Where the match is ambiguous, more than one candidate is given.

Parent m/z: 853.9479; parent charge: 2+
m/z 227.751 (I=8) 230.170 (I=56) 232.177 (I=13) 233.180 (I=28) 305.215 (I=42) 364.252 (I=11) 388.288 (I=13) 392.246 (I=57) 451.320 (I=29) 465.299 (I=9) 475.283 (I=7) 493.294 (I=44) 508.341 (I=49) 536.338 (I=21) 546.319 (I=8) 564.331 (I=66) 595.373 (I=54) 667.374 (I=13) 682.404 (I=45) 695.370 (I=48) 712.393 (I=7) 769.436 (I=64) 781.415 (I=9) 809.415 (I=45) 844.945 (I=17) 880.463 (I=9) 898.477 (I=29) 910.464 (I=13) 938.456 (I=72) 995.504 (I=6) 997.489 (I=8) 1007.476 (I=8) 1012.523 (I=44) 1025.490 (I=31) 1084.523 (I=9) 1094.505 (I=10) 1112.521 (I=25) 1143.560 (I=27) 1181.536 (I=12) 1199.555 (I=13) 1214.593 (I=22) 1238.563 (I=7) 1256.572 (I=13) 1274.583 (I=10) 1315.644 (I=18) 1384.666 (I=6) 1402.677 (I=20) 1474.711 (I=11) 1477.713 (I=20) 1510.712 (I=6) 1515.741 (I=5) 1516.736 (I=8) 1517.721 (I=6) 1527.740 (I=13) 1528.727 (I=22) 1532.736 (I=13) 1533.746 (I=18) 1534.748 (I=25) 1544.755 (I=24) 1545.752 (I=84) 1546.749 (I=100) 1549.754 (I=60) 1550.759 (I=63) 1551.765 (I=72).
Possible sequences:
1. [TMTpro]-STAMNESSSGK[TMTpro], 99%
PTMs: a TMTpro tag on the N-terminus and a TMTpro tag on K11
Elemental formula: C57[13C]14H121N15[15N]4O26S
Theoretical neutral mass: 1705.8802 Da
Precursor error: +0.6 ppm
Share of listed intensity explained: 59%
Cleavages seen: 10 of 10
Assignments: {"intact tag": 305.215, "a(1)+": 364.252, "b(1)+": 392.246, "y(1)+": 451.320, "a(2)+": 465.299, "b(2)-H2O+": 475.283, "b(2)+": 493.294, "y(2)+": 508.341, "a(3)+": 536.338, "b(3)-H2O+": 546.319, "b(3)+": 564.331, "y(3)+": 595.373, "a(4)+": 667.374, "y(4)+": 682.404, "b(4)+": 695.370, "y(5)+": 769.436, "a(5)+": 781.415, "b(5)+": 809.415, "parent-H2O++": 844.945, "y(6)-H2O+": 880.463, "y(6)+": 898.477, "a(6)+": 910.464, "b(6)+": 938.456, "y(7)-NH3+": 995.504, "a(7)+": 997.489, "b(7)-H2O+": 1007.476, "y(7)+": 1012.523, "b(7)+": 1025.490, "a(8)+": 1084.523, "b(8)-H2O+": 1094.505, "b(8)+": 1112.521, "y(8)+": 1143.560, "b(9)-H2O+": 1181.536, "b(9)+": 1199.555, "y(9)+": 1214.593, "b(10)-H2O+": 1238.563, "b(10)+": 1256.572, "y(10)+": 1315.644}

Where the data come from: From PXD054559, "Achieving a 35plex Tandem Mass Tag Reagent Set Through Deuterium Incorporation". This sample is of Homo sapiens origin. The sample: material: cells. The sample was digested using trypsin. Fragmented by HCD.